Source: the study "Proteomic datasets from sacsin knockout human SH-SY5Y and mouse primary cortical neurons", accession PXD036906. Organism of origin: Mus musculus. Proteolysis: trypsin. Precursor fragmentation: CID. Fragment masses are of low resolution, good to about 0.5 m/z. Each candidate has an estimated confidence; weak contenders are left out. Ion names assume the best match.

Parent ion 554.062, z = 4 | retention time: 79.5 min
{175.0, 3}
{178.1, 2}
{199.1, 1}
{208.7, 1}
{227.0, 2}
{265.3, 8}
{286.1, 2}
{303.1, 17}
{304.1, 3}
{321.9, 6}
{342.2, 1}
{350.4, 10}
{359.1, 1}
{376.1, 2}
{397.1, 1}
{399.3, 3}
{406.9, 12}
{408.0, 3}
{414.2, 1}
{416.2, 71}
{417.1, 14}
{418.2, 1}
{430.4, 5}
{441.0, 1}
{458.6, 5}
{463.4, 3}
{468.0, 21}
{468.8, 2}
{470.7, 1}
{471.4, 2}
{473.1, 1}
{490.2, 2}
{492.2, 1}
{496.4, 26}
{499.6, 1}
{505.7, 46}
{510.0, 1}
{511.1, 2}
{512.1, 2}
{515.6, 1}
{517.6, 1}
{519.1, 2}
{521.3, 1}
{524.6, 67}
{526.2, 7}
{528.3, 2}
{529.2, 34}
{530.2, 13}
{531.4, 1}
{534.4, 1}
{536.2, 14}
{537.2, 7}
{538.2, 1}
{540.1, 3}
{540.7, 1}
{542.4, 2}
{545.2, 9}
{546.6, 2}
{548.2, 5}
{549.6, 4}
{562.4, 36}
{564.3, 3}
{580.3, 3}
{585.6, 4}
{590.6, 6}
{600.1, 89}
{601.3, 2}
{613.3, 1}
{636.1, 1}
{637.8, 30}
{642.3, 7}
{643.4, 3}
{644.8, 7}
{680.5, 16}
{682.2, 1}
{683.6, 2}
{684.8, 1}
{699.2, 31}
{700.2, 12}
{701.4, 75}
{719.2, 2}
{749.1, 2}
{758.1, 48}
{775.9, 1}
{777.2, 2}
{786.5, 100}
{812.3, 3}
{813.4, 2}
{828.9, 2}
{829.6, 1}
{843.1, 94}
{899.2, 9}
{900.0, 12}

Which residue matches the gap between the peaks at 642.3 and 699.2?
Taking the difference yields 56.9, in agreement with glycine (G), residue mass 57.0.

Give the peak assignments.
y1 175.0; y2 303.1; y3 416.2; y4 529.2; y5 642.3; y6 699.2; y6 2+ 350.4; y7 812.3; y7 2+ 406.9; y8 2+ 463.4; b7 2+ 580.3; b9 2+ 701.4; b9 3+ 468.0; b10 2+ 758.1; b10 3+ 505.7; b11 2+ 786.5; b11 3+ 524.6; b12 2+ 843.1; b12 3+ 562.4; b13 2+ 900.0; b13 3+ 600.1; b14 3+ 637.8; b15 3+ 680.5; y3 iso1 417.1; y4 iso1 530.2; y5 iso1 643.4; y6 iso1 700.2; y7 iso1 813.4

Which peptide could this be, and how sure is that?
[TMT6plex]-YYHLTHDELIGLLLQR, probability 99%

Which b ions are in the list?
b7, b9, b10, b11, b12, b13, b14 and b15.

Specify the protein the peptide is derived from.
Rab11 family-interacting protein 5 (Rab11fip5, Q8R361), residues 589 to 604.

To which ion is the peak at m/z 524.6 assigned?
mz=524.6; ion=b11 3+; description=the first 11 residues (YYHLTHDELIG), charge 3+

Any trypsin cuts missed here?
Zero missed sites.